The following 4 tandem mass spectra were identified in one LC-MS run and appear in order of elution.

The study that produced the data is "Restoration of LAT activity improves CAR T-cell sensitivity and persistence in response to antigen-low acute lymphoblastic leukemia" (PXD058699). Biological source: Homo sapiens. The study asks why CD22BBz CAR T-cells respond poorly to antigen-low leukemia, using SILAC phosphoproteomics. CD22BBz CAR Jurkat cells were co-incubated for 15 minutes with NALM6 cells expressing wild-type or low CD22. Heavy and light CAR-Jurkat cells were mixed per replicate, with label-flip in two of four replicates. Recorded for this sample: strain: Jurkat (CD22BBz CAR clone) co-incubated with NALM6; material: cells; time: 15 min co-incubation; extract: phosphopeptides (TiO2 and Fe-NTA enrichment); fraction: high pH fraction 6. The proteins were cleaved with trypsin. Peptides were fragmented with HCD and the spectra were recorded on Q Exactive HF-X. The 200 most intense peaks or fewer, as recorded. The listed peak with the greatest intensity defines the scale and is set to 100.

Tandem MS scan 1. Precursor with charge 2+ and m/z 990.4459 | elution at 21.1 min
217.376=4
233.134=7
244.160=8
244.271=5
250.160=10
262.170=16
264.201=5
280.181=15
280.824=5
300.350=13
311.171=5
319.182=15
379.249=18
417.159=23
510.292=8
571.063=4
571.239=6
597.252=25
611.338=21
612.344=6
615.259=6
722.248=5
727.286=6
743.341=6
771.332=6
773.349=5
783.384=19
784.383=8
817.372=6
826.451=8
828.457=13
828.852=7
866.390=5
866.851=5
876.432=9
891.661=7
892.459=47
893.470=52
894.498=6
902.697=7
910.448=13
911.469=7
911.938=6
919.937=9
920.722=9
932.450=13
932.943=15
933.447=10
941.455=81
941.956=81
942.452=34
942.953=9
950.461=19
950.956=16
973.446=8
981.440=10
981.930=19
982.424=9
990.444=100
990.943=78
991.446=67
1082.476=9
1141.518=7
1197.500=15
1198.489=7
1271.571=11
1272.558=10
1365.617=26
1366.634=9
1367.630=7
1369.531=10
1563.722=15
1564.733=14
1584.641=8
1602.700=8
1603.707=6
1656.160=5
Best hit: SR[+6.0201]S[+79.9663]PTPQNQDGDTMVEK[+4.0251] - 99%
Molecular formula: C69[13C]6H121[2H]4N24O34PS
Backbone bonds with an ion: 9 of 16
Precursor neutral mass: 1978.877 Da
Order not fixed by the main ion series: S1-R2, P4-T5, P6-Q9, G11-D12, E16-K17
Matched peaks:
233.13  b2-NH3
250.16  b2
262.17  y2-H2O
280.18  y2
319.18  b3-H3PO4
379.25  y3
417.16  b3
510.29  y4
597.25  b5-H2O
611.34  y5
612.34  y5 isotope
615.26  b5
727.29  b13-NH3 2+
783.38  y7
784.38  y7 isotope
866.39  b16-H3PO4 2+
941.46  p-H3PO4 2+
941.96  p-H3PO4 2+ isotope
942.45  p-H3PO4 2+ 2nd isotope
942.95  p-H3PO4 2+ 3rd isotope
981.44  p-H2O 2+
981.93  p-NH3 2+
982.42  p-NH3 2+ isotope
990.44  p 2+
990.94  p 2+ isotope
991.45  p 2+ 2nd isotope
1082.48  b9
1197.50  b10
1271.57  b12-H3PO4
1365.62  y12
1563.72  y14
1564.73  y14 isotope

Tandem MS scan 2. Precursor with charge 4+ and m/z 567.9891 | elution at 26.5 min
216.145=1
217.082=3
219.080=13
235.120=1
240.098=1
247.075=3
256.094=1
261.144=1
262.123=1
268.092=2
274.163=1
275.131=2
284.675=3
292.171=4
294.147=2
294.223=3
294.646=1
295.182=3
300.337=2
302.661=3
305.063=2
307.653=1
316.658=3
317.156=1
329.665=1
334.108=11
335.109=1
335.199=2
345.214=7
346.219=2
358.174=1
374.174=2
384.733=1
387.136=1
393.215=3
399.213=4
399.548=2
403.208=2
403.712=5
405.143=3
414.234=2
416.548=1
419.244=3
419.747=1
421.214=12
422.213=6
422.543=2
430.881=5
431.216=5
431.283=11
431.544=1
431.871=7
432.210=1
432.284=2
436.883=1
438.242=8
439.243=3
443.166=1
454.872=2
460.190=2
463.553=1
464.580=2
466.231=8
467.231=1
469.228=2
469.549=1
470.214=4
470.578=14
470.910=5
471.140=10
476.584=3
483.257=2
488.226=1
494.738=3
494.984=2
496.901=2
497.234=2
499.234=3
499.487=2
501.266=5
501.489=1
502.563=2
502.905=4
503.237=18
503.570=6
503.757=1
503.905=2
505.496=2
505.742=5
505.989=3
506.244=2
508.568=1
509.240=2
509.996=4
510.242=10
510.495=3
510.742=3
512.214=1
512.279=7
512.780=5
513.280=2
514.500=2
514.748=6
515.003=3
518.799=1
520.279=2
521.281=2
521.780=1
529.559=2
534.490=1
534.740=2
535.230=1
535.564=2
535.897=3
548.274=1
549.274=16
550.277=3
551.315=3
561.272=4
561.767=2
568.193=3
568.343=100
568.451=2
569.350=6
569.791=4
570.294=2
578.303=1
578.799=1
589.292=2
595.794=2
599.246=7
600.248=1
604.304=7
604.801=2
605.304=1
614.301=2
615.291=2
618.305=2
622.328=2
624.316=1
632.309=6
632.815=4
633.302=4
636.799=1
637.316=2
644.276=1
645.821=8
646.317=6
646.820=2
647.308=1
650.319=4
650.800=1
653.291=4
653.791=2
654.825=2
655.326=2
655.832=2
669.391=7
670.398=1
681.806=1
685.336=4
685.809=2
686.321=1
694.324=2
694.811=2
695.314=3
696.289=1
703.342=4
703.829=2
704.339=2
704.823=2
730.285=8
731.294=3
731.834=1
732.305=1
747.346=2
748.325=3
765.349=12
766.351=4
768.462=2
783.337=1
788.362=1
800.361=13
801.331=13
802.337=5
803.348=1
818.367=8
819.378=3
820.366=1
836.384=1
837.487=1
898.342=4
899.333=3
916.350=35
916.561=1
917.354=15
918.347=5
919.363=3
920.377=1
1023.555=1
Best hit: R[+6.0201]EEQTDTS[+79.9663]DGES[+79.9663]VTHHIR[+6.0201] - 95%
Molecular formula: C71[13C]12H135N29O41P2
Backbone bonds with an ion: 10 of 17
Precursor neutral mass: 2267.927 Da
Order not fixed by the main ion series: R1-E2, T7-S12, I17-R18
Matched peaks:
216.15  y3 2+
274.16  b2-H2O
284.68  y4 2+
292.17  b2
294.22  y2
316.66  b5-H2O 2+
335.20  y5 2+
374.17  b6-H2O 2+
384.73  y6 2+
393.22  a3
403.21  b3-H2O
419.24  y7-H3PO4 2+
419.75  y7-H3PO4 2+ isotope
421.21  b3
431.28  y3
512.28  y9-H3PO4 2+
512.78  y9-H3PO4 2+ isotope
513.28  y9-H3PO4 2+ 2nd isotope
521.28  a4
549.27  b4
550.28  b4 isotope
551.32  y4-NH3
569.79  y10-H3PO4 2+
570.29  y10-H3PO4 2+ isotope
622.33  a5
632.31  b5-H2O
633.30  b5-NH3
650.32  b5
653.29  y11-H3PO4 2+
653.79  y11-H3PO4 2+ isotope
669.39  y5
670.40  y5 isotope
747.35  b6-H2O
748.33  b6-NH3
765.35  b6
766.35  b6 isotope
768.46  y6
837.49  y7-H3PO4
916.35  y15-NH3 2+
1023.56  y9-H3PO4

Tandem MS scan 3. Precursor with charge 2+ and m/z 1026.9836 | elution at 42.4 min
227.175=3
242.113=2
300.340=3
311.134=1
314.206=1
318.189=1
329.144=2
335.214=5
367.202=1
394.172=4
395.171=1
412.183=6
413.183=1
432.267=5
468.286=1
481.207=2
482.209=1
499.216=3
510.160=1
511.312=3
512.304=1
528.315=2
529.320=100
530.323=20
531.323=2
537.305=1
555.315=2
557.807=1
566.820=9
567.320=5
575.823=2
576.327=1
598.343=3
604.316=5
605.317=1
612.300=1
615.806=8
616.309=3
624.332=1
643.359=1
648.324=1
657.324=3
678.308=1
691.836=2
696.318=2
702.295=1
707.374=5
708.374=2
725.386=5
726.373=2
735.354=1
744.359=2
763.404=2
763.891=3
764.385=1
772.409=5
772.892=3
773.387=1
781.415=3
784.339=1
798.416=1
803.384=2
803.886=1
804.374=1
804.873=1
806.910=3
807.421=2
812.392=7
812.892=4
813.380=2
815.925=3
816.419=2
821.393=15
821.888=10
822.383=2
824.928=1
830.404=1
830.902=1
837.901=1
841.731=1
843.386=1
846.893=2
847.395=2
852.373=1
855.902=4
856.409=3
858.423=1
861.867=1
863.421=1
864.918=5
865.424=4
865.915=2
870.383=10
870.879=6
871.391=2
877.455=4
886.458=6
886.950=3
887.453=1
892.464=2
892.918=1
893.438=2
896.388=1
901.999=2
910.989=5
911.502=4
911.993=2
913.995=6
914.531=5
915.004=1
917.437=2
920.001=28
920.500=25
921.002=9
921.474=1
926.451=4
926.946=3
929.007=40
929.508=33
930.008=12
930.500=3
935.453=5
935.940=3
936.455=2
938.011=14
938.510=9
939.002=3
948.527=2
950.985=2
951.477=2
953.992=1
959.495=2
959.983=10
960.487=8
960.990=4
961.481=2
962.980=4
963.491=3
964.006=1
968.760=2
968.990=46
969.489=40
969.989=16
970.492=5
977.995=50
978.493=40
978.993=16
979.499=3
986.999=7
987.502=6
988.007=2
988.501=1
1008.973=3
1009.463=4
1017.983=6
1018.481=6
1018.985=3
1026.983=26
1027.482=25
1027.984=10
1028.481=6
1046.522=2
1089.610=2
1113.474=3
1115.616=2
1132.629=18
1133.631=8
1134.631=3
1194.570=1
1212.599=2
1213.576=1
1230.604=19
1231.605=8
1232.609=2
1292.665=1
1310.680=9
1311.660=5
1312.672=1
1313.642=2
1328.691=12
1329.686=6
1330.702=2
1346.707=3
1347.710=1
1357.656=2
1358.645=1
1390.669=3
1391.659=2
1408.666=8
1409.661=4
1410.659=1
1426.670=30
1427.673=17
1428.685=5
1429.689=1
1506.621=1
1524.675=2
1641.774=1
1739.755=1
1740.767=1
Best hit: IISPGSST[+79.9663]PSSTR[+6.0201]S[+79.9663]PPPGR[+6.0201] - 99%
Molecular formula: C67[13C]12H135N25O34P2
Backbone bonds with an ion: 11 of 18
Precursor neutral mass: 2051.953 Da
Order not fixed by the main ion series: P4-G5, S7-T8, P9-S10, T12-R13, P17-R19
Matched peaks:
227.18  b2
242.11  internal SPG
314.21  b3
318.19  y3-NH3
329.14  internal SPGS
335.21  y3
432.27  y4
468.29  b5
510.16  internal PGSST[+79.9663]
529.32  y5
530.32  y5 isotope
531.32  y5 2nd isotope
537.31  b6-H2O
555.32  b6
566.82  y11-H3PO4 2+
567.32  y11-H3PO4 2+ isotope
598.34  y6-H3PO4
615.81  y11 2+
616.31  y11 2+ isotope
624.33  b7-H2O
657.32  y12-H3PO4 2+
678.31  y6-H2O
696.32  y6
702.30  internal PSSTR[+6.0201]S[+79.9663]
725.39  b8-H3PO4
744.36  y14-H3PO4 2+
784.34  y14-H2O 2+
821.39  y16-H3PO4 2+
821.89  y16-H3PO4 2+ isotope
822.38  y16-H3PO4 2+ 2nd isotope
861.87  y16-NH3 2+
864.92  y17-H3PO4 2+
865.42  y17-H3PO4 2+ isotope
870.38  y16 2+
870.88  y16 2+ isotope
959.50  y8
978.00  p-H3PO4 2+
978.49  p-H3PO4 2+ isotope
978.99  p-H3PO4 2+ 2nd isotope
979.50  p-H3PO4 2+ 3rd isotope
1017.98  p-H2O 2+
1018.48  p-H2O 2+ isotope
1018.99  p-H2O 2+ 2nd isotope
1026.98  p 2+
1027.48  p 2+ isotope
1027.98  p 2+ 2nd isotope
1028.48  p 2+ 3rd isotope
1046.52  y9
1132.63  y11-H3PO4
1133.63  y11-H3PO4 isotope
1134.63  y11-H3PO4 2nd isotope
1212.60  y11-H2O
1213.58  y11-NH3
1230.60  y11
1231.61  y11 isotope
1232.61  y11 2nd isotope
1313.64  y12-H3PO4
1357.66  b13
1426.67  b14-H3PO4
1427.67  b14-H3PO4 isotope
1428.69  b14-H3PO4 2nd isotope
1429.69  b14-H3PO4 3rd isotope
1641.77  y16-H3PO4
1739.76  y16
1740.77  y16 isotope

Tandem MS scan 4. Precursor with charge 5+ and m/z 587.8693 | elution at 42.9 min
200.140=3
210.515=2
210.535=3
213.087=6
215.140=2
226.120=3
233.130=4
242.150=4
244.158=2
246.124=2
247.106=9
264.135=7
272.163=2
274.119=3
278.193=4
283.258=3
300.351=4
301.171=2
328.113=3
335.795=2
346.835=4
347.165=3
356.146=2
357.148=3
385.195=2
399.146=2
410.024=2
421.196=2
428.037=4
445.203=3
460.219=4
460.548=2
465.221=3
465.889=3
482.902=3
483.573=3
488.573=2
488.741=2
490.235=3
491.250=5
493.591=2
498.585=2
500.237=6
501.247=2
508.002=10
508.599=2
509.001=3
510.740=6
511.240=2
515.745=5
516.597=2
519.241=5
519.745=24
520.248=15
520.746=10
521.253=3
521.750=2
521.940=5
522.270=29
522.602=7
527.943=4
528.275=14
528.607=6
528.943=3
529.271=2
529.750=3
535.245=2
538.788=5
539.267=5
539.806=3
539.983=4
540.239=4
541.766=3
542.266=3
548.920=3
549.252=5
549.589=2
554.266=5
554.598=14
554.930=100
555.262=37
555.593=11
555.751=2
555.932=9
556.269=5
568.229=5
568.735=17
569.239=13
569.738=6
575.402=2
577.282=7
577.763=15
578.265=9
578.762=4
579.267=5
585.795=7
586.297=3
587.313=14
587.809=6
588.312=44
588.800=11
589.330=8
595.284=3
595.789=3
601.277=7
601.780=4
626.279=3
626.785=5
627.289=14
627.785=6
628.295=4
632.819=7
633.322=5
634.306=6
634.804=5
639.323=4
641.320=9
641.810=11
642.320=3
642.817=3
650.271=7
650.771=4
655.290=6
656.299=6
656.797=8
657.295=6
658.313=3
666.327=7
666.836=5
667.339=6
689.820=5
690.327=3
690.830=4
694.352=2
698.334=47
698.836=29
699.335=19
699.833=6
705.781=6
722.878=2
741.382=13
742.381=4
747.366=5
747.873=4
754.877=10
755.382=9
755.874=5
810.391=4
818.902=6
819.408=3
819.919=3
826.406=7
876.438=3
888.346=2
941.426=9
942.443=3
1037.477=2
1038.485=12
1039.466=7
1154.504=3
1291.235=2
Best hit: AGIPQHHPPM[+15.9949]AQNLQYPDDS[+79.9663]DDEK[+4.0251]K[+4.0251] - 99%
Molecular formula: C121H176[2H]8N35O46PS
Backbone bonds with an ion: 10 of 24
Precursor neutral mass: 2934.310 Da
Order not fixed by the main ion series: A1-I3, P4-H7, P8-M10, P17-E23
Matched peaks:
242.15  b3
283.26  y2
328.11  internal PDD
385.20  b11 3+
465.89  b13 3+
500.24  internal PQHH
519.75  y9-H3PO4 2+
520.25  y9-H3PO4 2+ isotope
520.75  y9-H3PO4 2+ 2nd isotope
541.77  b10 2+
542.27  b10 2+ isotope
568.74  y9 2+
569.24  y9 2+ isotope
569.74  y9 2+ 2nd isotope
577.28  b11 2+
601.28  y10-H3PO4 2+
601.78  y10-H3PO4 2+ isotope
641.32  b12 2+
650.27  y10 2+
650.77  y10 2+ isotope
655.29  internal PPM[+15.9949]AQN
689.82  b13-NH3 2+
690.33  b13-NH3 2+ isotope
690.83  b13-NH3 2+ 2nd isotope
698.33  b13 2+
698.84  b13 2+ isotope
699.34  b13 2+ 2nd isotope
699.83  b13 2+ 3rd isotope
705.78  y11-NH3 2+
741.38  b7
742.38  b7 isotope
754.88  b14 2+
755.38  b14 2+ isotope
810.39  b15-NH3 2+
818.90  b15 2+
819.41  b15 2+ isotope
826.41  y7-H3PO4
941.43  y8-H3PO4
1038.49  y9-H3PO4